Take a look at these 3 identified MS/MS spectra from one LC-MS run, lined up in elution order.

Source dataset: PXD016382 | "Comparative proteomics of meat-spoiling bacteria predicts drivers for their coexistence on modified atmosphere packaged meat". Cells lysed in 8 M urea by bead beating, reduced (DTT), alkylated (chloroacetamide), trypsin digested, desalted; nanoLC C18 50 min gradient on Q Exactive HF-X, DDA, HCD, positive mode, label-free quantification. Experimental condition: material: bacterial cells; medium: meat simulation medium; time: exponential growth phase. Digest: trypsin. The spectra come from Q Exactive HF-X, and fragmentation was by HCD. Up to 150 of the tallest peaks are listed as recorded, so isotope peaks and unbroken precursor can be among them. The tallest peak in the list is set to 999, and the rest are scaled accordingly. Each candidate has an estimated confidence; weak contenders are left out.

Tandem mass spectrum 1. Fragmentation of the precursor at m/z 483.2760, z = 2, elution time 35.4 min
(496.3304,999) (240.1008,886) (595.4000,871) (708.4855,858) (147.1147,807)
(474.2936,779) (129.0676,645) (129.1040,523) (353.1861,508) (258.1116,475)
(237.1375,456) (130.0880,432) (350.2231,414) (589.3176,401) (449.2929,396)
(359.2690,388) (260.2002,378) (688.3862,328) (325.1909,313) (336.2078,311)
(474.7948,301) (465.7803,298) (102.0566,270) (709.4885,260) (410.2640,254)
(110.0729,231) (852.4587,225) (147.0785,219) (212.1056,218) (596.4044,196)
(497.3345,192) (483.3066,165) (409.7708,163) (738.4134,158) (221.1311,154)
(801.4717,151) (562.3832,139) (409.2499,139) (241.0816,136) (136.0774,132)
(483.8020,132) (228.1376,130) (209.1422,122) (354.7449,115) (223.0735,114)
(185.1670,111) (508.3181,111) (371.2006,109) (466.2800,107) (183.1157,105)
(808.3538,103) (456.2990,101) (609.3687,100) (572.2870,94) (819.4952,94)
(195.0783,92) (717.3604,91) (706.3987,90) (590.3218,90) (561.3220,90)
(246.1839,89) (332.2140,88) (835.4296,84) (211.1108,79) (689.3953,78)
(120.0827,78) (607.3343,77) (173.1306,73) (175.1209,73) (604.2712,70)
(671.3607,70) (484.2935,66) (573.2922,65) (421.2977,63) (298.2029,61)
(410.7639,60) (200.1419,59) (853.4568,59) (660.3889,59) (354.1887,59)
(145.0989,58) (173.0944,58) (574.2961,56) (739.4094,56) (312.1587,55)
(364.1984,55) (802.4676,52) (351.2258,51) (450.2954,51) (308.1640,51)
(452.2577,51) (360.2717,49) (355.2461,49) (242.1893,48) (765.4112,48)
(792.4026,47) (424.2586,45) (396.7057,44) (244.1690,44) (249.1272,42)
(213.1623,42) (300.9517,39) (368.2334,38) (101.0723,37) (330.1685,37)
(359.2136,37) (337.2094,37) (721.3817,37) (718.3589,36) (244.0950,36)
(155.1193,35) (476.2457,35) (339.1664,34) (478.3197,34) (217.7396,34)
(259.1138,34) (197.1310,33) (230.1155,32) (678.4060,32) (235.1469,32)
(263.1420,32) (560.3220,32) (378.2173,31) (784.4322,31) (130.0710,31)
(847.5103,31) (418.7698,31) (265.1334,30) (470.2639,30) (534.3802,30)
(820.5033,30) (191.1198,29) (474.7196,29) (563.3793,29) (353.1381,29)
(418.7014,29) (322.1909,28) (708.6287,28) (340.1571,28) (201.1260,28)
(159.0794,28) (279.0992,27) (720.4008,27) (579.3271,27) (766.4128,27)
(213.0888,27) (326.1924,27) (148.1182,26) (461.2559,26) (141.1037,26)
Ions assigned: 147.11 [y1], 246.18 [y2], 409.25 [y3], 508.32 [y4], 609.37 [y5], 738.41 [y6], 852.46 [y7], 228.14 [b2], 129.10 [y1-H2O], 130.09 [y1-NH3], 720.40 [y6-H2O], 721.38 [y6-NH3], 835.43 [y7-NH3], 211.11 [b2-NH3], 340.16 [b3-NH3], 200.14 [a2], 102.06 [imm. E], 136.08 [imm. Y], 148.12 [y1 M+1], 853.46 [y7 M+1]
Assignment: LNETVYVK 0.90
Modified residues: none | Chemical formula: C44H72N10O14 | Calculated mass: 964.5229 Da
Looks chimeric with: EQIVHVLK (2+), giving 258.11 [b2], 260.20 [y2], 359.27 [y3], 371.20 [b3], 470.26 [b4], 496.33 [y4], 595.40 [y5], 706.40 [b6], 708.49 [y6]

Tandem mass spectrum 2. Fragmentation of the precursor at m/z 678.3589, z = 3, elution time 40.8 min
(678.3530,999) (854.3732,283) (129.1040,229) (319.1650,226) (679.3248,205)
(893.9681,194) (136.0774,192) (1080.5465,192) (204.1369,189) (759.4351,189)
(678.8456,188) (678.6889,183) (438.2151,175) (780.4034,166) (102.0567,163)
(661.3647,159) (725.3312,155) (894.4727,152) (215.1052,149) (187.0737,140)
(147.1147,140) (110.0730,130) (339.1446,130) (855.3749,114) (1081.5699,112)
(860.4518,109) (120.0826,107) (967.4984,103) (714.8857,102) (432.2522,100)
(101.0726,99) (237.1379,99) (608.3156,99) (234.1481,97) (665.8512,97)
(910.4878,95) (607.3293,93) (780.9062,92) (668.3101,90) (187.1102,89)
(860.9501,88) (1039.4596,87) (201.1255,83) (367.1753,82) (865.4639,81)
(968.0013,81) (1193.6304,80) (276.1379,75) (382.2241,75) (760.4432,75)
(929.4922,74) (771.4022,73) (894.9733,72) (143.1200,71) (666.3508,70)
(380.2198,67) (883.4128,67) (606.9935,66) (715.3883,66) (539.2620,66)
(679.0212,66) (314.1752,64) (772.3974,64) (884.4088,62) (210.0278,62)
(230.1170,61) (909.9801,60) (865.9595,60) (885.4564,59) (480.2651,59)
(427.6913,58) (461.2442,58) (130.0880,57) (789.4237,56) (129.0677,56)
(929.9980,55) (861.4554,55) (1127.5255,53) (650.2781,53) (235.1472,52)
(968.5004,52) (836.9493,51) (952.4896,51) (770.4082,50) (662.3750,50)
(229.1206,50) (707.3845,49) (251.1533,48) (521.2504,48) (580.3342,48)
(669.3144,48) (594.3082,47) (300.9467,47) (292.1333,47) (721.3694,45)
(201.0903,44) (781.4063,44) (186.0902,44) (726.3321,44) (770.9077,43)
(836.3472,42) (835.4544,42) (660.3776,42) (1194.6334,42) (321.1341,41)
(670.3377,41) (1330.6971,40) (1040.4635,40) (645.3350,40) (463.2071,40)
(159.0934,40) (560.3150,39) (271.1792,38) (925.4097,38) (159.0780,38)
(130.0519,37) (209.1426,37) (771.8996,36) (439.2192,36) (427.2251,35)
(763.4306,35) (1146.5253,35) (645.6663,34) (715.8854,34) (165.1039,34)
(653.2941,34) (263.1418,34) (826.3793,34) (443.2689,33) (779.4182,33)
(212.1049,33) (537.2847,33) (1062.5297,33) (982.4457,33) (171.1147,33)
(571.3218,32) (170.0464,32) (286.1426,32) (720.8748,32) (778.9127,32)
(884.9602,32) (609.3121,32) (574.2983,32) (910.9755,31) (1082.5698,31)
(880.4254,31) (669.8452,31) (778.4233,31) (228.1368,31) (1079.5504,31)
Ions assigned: 147.11 [y1], 234.15 [y2], 759.44 [y7], 380.22 [y7 2+], 714.89 [y12 2+], 778.91 [y13 2+], 860.45 [y14 2+], 909.98 [y15 2+], 606.99 [y15 3+], 967.50 [y16 2+], 645.34 [y16 3+], 215.11 [b2], 314.18 [b3], 1146.53 [b9], 129.10 [y1-H2O], 130.09 [y1-NH3], 770.41 [y13-NH3 2+], 725.33 [b6-NH3], 854.37 [b7-NH3], 427.69 [b7-NH3 2+], 187.11 [a2], 678.35 [precursor 3+], 427.23 [int PESL], 101.07 [imm. Q], 102.06 [imm. E], 110.07 [imm. H], 120.08 [imm. F], 136.08 [imm. Y], 607.33 [y15 3+ M+1], 645.67 [y16 3+ M+1], 678.69 [precursor 3+ M+1], 679.02 [precursor 3+ M+2], 715.39 [y12 2+ M+1], 715.89 [y12 2+ M+2], 726.33 [b6-NH3 M+1], 760.44 [y7 M+1], 770.91 [y13-NH3 2+ M+1], 779.42 [y13 2+ M+1], 855.37 [b7-NH3 M+1], 860.95 [y14 2+ M+1], 861.46 [y14 2+ M+2], 910.49 [y15 2+ M+1], 968.00 [y16 2+ M+1], 968.50 [y16 2+ M+2]
Assignment: VDVYQHEFQKPESLVSK 0.99
Modified residues: none | Chemical formula: C92H141N23O29 | Calculated mass: 2032.0266 Da
Looks chimeric with: NSHVTEGEAGGITQHIGAYQTQLNGK (4+), giving 204.14 [y2], 339.14 [b3], 438.22 [b4], 539.26 [b5], 660.38 [y6], 668.31 [b6], 925.41 [b9], 1039.46 [b11]

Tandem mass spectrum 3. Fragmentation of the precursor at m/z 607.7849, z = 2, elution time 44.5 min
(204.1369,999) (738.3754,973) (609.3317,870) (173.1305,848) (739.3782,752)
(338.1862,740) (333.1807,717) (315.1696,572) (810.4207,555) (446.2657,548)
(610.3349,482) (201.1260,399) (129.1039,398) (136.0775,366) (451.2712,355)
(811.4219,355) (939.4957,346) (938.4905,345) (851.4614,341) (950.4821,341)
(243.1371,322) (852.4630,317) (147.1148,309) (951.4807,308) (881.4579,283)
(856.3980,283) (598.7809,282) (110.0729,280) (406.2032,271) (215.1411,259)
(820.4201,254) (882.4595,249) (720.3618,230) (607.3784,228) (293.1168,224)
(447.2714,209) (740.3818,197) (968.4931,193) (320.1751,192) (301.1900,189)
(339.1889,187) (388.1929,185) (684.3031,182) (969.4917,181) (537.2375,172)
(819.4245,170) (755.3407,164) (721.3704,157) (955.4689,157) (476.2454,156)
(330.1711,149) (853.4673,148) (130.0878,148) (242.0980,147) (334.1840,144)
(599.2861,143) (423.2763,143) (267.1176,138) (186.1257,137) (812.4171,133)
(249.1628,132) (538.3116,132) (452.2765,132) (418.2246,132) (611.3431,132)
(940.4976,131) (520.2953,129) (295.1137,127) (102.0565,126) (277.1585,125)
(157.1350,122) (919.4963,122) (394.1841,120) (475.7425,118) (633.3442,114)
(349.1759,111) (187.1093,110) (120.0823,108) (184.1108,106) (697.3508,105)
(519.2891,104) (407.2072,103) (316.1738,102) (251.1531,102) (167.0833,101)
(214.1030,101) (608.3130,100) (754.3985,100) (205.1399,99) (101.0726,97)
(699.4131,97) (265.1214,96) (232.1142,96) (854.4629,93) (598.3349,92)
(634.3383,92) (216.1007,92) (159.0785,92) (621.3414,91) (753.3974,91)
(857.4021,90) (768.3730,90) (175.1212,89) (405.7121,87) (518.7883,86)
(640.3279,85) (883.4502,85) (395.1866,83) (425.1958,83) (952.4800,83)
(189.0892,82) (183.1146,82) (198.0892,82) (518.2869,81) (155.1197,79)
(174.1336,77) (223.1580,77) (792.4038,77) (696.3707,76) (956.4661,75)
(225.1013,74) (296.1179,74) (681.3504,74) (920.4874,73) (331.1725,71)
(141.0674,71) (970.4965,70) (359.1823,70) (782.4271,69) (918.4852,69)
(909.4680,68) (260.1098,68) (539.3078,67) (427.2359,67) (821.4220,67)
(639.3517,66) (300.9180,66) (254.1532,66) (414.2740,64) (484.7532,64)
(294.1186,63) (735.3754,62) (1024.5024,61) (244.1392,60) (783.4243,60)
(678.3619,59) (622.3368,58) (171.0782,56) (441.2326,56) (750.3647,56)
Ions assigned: 147.11 [y1], 349.18 [y3], 537.24 [y5], 856.40 [y8], 955.47 [y9], 260.11 [b2], 359.18 [b3], 129.10 [y1-H2O], 130.09 [y1-NH3], 242.10 [b2-H2O], 101.07 [a1], 232.11 [a2], 598.78 [precursor-H2O 2+], 120.08 [imm. F], 599.29 [precursor-H2O 2+ M+1], 857.40 [y8 M+1], 956.47 [y9 M+1]
Assignment: QMVTAFGMSDK 0.90
Modified residues: none | Chemical formula: C51H83N13O17S2 | Calculated mass: 1213.5471 Da
Looks chimeric with: LSHISTGGGASLEYLEGK (3+), giving 201.13 [b2], 204.14 [y2], 333.18 [y3], 338.19 [b3], 446.27 [y4], 451.27 [b4], 609.33 [y5], 639.35 [b6], 738.38 [y6], 753.40 [b8], 810.42 [b9], 851.46 [y7], 881.46 [b10], 938.49 [y8], 968.49 [b11]